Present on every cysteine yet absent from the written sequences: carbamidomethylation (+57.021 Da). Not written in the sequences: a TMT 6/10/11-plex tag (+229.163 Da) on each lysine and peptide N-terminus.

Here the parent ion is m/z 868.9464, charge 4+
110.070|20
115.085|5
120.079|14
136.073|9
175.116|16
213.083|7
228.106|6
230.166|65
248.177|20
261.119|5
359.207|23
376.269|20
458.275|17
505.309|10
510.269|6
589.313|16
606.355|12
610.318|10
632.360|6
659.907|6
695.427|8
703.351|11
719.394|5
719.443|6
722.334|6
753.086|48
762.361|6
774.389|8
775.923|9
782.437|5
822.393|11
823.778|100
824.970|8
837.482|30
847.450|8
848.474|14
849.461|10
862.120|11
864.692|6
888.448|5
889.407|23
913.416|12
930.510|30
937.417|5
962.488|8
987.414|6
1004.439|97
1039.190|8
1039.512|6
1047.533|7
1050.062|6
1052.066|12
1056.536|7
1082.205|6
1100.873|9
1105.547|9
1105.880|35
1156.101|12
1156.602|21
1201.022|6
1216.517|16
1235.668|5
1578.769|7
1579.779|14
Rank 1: EVMNADDPDLQRPDEEAIKEITEK, probability 0.99
Chemical formula: C140[13C]12H249N34[15N]3O52S
Monoisotopic mass: 3471.8012 Da
Intensity explained: 60%
Cleavages seen: 17 of 23
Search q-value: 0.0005
Neutral mass: 3471.756 Da
Residues whose order the peaks leave open: P8-D9, L10-R12, P13-D14, I18-K19
Peaks accounted for: 376.269 y1 | 505.309 y2 | 606.355 y3 | 719.443 y4 | 848.474 y5 | 659.907 y7^2 | 695.427 y8^2 | 930.510 y12^2 | 753.086 y15^3 | 823.778 y17^3 | 862.120 y18^3 | 359.207 b1 | 458.275 b2 | 589.313 b3 | 703.351 b4 | 774.389 b5 | 889.407 b6 | 1004.439 b7 | 1216.517 b9 | 913.416 b14^2 | 987.414 b7-NH3 | 864.692 precursor-NH3^4 | 213.083 internal DP | 610.318 internal PDLQR | 230.166 cleaved tag

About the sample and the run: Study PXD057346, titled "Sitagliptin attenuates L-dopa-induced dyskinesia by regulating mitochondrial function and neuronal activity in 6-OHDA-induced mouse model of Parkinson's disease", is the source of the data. Organism: Mus musculus. Experimental condition: run type: fraction series; material: striatum; mixed conditions: vehicle + L-dopa and sitagliptin + L-dopa; fraction: fraction 01. Digestion enzyme: trypsin. Mass spectrometer: Orbitrap Exploris 240. Fragmentation method: HCD.